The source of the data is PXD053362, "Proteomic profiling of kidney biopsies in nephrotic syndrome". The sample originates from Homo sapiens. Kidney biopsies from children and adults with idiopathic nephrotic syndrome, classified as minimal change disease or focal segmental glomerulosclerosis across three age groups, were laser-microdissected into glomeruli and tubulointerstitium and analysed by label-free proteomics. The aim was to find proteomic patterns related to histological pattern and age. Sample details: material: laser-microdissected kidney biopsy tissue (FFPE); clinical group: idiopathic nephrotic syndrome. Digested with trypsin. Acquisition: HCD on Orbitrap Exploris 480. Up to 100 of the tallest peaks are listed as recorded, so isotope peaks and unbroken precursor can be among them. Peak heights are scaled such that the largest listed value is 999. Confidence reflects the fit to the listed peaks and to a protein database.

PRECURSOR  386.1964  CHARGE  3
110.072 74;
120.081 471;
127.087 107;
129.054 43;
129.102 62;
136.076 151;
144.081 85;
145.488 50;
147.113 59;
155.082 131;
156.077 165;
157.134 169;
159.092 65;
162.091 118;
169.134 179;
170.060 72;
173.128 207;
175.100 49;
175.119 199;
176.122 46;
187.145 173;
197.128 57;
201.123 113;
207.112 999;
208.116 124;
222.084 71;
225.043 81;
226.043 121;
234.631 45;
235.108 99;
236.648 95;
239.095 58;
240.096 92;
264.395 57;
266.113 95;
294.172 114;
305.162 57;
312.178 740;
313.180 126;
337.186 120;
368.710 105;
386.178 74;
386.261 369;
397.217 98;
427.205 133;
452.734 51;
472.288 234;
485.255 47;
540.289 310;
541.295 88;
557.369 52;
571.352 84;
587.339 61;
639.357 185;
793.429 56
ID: SFEGPVLDHR (firm)
Modified residues: none | Calculated monoisotopic mass: 1155.5673 Da | Precursor mass error: +0.1 ppm | Bonds covered: 8 of 9 | Source protein: Complement component C8 beta chain (C8B, P07358) | Protein's organism: Homo sapiens | Termini: one end was not made by the enzyme
Explained peaks:
| m/z | ion |
|---|---|
| 207.112 | a2 |
| 312.178 | y2 |
| 120.081 | imm F |
| 540.289 | y4 |
| 175.119 | y1 |
| 639.357 | y5 |
| 169.134 | int PV-CO |
| 427.205 | y3 |
| 155.082 | int GP |
| 313.180 | y2 isotope |
| 208.116 | a2 isotope |
| 127.087 | int GP-CO |
| 368.710 | y6 2+ |
| 235.108 | b2 |
| 397.217 | y7 2+ |
| 541.295 | y4 isotope |
| 110.072 | imm H |
| 197.128 | int PV |
| 793.429 | y7 |
| 452.734 | y8-H2O 2+ |
| 176.122 | y1 isotope |